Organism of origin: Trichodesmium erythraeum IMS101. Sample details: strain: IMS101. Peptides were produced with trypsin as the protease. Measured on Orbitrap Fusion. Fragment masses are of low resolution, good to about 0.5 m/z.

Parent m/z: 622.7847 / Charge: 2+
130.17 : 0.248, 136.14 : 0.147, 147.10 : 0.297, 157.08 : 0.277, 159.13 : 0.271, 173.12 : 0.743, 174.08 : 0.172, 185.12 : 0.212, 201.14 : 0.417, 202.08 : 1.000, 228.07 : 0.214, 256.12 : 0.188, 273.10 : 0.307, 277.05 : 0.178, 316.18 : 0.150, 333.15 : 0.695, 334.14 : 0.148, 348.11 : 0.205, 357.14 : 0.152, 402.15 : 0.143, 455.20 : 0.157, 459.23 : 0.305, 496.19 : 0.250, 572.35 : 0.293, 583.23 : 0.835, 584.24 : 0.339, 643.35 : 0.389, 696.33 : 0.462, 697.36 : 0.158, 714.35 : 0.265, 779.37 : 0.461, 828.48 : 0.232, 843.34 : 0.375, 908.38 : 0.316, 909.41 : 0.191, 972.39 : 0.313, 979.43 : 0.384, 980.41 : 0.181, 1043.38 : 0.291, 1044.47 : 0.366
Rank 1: SNAEM[Oxidation]ISYWK 99%
Modifications: oxidation on M5 | Calculated monoisotopic mass: 1243.5543 Da | Explained intensity: 51%
Peak annotations:
130.17 : 0.248 (none), 136.14 : 0.147 (imm Y), 147.10 : 0.297 (y1), 157.08 : 0.277 (none), 159.13 : 0.271 (imm W), 173.12 : 0.743 (none), 174.08 : 0.172 (none), 185.12 : 0.212 (b2-NH3), 201.14 : 0.417 (none), 202.08 : 1.000 (b2), 228.07 : 0.214 (none), 256.12 : 0.188 (b3-NH3), 273.10 : 0.307 (b3), 277.05 : 0.178 (none), 316.18 : 0.150 (y2-NH3), 333.15 : 0.695 (y2), 334.14 : 0.148 (none), 348.11 : 0.205 (none), 357.14 : 0.152 (none), 402.15 : 0.143 (b4), 455.20 : 0.157 (none), 459.23 : 0.305 (none), 496.19 : 0.250 (y3), 572.35 : 0.293 (none), 583.23 : 0.835 (y4), 584.24 : 0.339 (y4 M+1), 643.35 : 0.389 (none), 696.33 : 0.462 (y5), 697.36 : 0.158 (y5 M+1), 714.35 : 0.265 (none), 779.37 : 0.461 (none), 828.48 : 0.232 (none), 843.34 : 0.375 (y6), 908.38 : 0.316 (none), 909.41 : 0.191 (none), 972.39 : 0.313 (y7), 979.43 : 0.384 (none), 980.41 : 0.181 (none), 1043.38 : 0.291 (y8), 1044.47 : 0.366 (none)